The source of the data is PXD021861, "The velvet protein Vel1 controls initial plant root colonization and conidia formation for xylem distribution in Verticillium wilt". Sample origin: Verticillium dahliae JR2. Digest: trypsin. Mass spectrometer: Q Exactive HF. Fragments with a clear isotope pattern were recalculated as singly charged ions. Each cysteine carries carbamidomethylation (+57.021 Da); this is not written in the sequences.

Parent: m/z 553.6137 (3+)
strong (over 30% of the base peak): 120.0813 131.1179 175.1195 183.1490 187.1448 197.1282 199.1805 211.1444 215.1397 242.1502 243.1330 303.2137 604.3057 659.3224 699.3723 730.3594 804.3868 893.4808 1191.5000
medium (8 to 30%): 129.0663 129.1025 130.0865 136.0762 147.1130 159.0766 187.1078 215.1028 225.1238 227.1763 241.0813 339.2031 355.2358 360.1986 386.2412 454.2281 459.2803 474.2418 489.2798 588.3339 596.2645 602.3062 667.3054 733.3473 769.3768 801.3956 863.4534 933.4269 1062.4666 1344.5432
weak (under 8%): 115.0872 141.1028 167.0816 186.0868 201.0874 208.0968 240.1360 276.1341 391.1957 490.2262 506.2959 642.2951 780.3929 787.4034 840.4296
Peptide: PLPSSFASAAAGQNANR, probability 0.99
PTMs: none
Monoisotopic mass: 1657.8172 Da
Precursor error: +1.2 ppm
Intensity explained: 29%
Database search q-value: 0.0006
Observed mass: 1657.819 Da
Order not fixed by the main ion series: P1-L2, P3-S8, A15-N16
Assignments:
175.1195  y1
360.1986  y3
474.2418  y4
602.3062  y5
659.3224  y6
730.3594  y7
801.3956  y8
211.1444  b2
787.4034  b8
642.2951  y6-NH3
840.4296  b9-H2O
183.1490  a2
490.2262  PSSFA internal
120.0813  Imm-F